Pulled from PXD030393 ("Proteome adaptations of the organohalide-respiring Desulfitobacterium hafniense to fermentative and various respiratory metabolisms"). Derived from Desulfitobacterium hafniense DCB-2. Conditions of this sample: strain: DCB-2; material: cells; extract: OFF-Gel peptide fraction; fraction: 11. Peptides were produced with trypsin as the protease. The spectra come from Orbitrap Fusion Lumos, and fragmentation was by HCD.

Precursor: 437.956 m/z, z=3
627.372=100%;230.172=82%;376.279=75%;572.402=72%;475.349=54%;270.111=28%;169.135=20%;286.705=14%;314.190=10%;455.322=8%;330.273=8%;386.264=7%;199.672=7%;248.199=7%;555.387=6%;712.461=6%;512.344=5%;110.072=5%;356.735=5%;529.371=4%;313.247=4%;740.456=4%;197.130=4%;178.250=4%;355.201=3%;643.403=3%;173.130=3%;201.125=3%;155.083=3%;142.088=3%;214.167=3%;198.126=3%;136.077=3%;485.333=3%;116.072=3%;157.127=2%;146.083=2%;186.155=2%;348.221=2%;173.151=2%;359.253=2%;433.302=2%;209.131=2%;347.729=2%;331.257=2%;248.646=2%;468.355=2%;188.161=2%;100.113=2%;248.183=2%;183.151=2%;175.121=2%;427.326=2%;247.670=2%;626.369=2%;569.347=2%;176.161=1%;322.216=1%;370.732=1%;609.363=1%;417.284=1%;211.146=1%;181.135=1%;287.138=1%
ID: K(+229.16)PGDIPVK(+229.16)
Certainty: 85%
Runners-up: another sequence or form (15%)
Modifications: a TMT 6/10/11-plex tag on K1 and a TMT 6/10/11-plex tag on K8
Formula: C55[13C]8H108N12[15N]2O15
Bonds covered: 6 of 7
Residues whose order the peaks leave open: K1-P2
Fragment ions: 155.083 int PG, 169.135 int PV-CO, 183.151 int IP-CO, 197.130 int PV, 211.146 int IP, 230.172 whole tag, 247.670 b3-H2O^2, 270.111 int PGD, 286.705 y3^2, 314.190 b4^2, 330.273 a1, 359.253 y1-NH3, 370.732 b5^2, 376.279 y1, 427.326 a2, 455.322 b2, 475.349 y2, 512.344 b3, 572.402 y3, 609.363 b4-H2O, 627.372 b4, 712.461 a5, 740.456 b5